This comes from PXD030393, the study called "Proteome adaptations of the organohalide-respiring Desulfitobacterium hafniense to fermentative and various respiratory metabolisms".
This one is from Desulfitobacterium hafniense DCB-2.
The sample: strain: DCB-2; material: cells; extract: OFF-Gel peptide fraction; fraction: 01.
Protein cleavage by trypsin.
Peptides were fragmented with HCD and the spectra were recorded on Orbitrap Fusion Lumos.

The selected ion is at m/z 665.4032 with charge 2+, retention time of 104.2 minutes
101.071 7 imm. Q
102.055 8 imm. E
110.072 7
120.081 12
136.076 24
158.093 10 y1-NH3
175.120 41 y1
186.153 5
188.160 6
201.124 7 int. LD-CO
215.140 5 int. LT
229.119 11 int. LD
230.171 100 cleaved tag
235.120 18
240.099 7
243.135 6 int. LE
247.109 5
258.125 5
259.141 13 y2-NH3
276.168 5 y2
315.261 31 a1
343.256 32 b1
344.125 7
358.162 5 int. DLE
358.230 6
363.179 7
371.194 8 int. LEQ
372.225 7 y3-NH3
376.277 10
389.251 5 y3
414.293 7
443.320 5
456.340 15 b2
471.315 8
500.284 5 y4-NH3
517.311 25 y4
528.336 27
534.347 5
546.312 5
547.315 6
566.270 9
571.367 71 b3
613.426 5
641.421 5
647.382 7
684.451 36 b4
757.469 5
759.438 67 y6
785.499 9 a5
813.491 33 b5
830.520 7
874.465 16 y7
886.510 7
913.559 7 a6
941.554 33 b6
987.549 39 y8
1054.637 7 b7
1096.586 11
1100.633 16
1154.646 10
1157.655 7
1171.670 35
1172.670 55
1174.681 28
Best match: (tmt)-ILDLEQLTR (0.99)
Modifications: a TMT 6/10/11-plex tag on the N-terminus
Elemental formula: C56[13C]4H105N14[15N]O18
Mass error: +3.9 ppm
Source protein: Putative GTP-binding protein (Dhaf_4738, B8FYY1)
Cleavage: one end was not made by the enzyme
Stretches of unproven order: none